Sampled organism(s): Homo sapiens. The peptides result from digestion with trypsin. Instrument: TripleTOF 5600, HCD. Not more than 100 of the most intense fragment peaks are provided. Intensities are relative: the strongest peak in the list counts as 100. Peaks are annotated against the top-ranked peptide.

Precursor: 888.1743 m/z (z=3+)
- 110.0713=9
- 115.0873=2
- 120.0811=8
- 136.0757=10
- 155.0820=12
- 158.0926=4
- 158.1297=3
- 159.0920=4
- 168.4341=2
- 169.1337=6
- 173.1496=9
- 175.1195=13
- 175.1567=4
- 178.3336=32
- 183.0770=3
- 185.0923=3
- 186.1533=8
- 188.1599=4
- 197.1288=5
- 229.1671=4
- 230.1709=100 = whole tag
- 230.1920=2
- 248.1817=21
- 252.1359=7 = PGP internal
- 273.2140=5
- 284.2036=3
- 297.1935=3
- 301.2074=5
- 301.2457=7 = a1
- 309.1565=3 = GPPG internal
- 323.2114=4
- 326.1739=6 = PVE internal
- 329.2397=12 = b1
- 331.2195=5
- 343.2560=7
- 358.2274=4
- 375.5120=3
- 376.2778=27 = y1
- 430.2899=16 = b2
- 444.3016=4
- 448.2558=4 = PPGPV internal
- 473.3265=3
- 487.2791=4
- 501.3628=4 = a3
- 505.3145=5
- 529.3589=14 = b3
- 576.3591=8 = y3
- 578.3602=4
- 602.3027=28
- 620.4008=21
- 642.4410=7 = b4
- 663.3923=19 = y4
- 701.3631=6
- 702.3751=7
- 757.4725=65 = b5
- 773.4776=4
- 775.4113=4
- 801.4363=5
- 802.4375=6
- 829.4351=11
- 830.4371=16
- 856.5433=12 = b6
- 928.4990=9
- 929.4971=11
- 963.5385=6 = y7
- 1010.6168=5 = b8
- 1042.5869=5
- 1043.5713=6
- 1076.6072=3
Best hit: [+229.1629]-VTVLDVPGPPGPVEISNVSAEK[+229.1629] 99%
Mods: a TMT 6/10/11-plex tag on the N-terminus and a TMT 6/10/11-plex tag on K22
Monoisotopic mass: 2661.4995 Da
Error: +0.6 ppm
Bond coverage: 11 of 21
Taxon: Homo sapiens
Likely also present: [+229.1629]-AGEDVQVLIPFK[+229.1629], charge 2, m/z 887.53; its peaks: b4 602.3027, y3 620.4008, b6 829.4351, b7 928.4990